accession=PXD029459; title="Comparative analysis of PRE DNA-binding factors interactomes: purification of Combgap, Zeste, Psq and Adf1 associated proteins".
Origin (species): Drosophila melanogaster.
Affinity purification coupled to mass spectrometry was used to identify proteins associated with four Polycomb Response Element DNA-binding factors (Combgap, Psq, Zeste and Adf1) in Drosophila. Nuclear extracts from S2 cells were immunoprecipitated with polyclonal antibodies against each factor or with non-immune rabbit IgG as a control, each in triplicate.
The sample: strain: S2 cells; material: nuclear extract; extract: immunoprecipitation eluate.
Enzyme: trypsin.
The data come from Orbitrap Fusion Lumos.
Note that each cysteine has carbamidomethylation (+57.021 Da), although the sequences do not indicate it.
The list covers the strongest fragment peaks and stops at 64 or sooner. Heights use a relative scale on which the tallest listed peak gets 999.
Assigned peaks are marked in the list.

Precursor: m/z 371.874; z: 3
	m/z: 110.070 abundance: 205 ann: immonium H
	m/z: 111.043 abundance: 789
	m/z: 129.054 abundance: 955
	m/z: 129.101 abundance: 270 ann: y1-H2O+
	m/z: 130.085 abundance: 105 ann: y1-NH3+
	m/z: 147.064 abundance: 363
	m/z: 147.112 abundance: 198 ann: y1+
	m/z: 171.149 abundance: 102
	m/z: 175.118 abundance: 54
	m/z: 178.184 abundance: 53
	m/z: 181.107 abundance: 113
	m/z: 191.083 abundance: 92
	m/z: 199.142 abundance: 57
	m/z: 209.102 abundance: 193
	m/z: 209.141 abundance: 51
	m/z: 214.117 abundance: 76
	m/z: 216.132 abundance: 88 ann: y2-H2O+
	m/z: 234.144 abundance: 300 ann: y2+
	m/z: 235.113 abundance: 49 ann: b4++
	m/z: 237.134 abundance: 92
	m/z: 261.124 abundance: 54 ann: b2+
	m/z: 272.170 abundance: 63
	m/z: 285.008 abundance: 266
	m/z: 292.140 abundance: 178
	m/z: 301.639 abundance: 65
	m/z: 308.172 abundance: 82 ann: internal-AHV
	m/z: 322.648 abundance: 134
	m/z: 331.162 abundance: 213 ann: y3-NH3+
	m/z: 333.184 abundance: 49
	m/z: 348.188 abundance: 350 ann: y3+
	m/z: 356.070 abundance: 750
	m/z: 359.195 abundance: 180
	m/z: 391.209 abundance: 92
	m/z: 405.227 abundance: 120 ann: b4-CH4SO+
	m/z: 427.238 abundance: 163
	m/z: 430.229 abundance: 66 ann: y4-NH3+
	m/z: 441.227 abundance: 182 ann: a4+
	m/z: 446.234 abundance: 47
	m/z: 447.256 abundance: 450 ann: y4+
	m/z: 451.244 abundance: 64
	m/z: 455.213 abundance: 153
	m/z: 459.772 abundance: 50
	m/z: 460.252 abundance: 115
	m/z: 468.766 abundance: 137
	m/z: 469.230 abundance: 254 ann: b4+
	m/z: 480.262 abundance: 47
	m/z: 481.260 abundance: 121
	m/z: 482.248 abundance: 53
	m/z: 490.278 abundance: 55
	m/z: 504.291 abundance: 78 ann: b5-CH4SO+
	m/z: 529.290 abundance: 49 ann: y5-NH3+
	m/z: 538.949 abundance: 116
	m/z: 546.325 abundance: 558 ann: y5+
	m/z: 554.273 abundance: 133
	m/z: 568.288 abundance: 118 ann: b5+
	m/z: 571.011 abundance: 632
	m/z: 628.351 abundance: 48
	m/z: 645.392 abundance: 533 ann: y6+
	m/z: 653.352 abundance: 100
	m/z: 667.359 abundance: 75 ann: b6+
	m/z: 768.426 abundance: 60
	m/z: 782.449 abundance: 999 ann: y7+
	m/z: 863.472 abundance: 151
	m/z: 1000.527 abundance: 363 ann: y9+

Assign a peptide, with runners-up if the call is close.
IM(+15.99)AHVVVNSK (high)

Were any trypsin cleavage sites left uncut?
It has none.

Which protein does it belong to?
SD13619p (blanks, Q8MRY4), residues 137 to 146.

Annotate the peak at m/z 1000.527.
The peak at m/z 1000.527 is assigned to y9+, which represents the last 9 residues (MAHVVVNSK), charge 1+.

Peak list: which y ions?
y1, y2, y3, y4, y5, y6, y7 and y9.